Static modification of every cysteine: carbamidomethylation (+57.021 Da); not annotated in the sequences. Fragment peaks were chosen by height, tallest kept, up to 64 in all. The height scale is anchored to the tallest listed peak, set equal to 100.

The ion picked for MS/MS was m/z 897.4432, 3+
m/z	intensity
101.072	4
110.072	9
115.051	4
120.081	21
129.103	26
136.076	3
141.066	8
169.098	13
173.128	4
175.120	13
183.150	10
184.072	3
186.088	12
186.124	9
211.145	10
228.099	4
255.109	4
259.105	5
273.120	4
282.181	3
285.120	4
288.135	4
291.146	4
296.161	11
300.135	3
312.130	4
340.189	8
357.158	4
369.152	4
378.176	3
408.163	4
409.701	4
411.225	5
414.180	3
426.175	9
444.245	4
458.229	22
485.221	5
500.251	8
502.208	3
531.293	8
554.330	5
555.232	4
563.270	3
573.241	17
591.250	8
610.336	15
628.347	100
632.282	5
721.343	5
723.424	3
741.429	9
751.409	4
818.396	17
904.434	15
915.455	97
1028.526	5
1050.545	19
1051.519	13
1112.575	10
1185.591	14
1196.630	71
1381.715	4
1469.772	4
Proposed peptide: GGASGGGFPAMGQFSGKPALPPGTTSAER
ID confidence: strong
Other candidates: none close
Modifications: none
Formula: C116H180N34O38S
Calculated monoisotopic mass: 2689.2918 Da
Matched intensity: 56%
Bond coverage: 11 of 28
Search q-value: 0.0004
From protein: MIF4G domain-containing protein (NCU07868, U9WGE0)
Residues: 990-1018
Species: Neurospora crassa
Neutral mass: 2689.308 Da
Annotated peaks: {"y1": 175.12, "y5": 563.27, "y7": 721.34, "y8": 818.40, "y8^2": 409.70, "y9": 915.46, "y9^2": 458.23, "y10": 1028.53, "y12": 1196.63, "y21^2": 1050.55, "b2": 115.05, "b3": 186.09, "b4": 273.12, "b8": 591.25, "b4-H2O": 255.11, "b5-H2O": 312.13, "b6-H2O": 369.15, "b7-H2O": 426.18, "b8-H2O": 573.24, "PA internal": 169.10, "LP-CO internal": 183.15, "GK internal": 186.12, "LP internal": 211.15, "SGGG internal": 259.11, "PAL internal": 282.18, "PAM internal": 300.14, "PAMG internal": 357.16, "PAMGQ internal": 485.22, "PAMGQF internal": 632.28, "Imm-Q": 101.07, "Imm-F": 120.08}

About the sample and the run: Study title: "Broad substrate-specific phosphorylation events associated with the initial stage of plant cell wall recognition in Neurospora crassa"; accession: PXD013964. Sample source (organism): Neurospora crassa. Conditions of this sample: strain: FGSC 2489; genotype: wild type; medium: Vogel's salts, pre-grown on 2% sucrose; treatment: cellobiose; dose: 0.5%; time: 2 minute. The digest was prepared with trypsin. The data come from Q Exactive.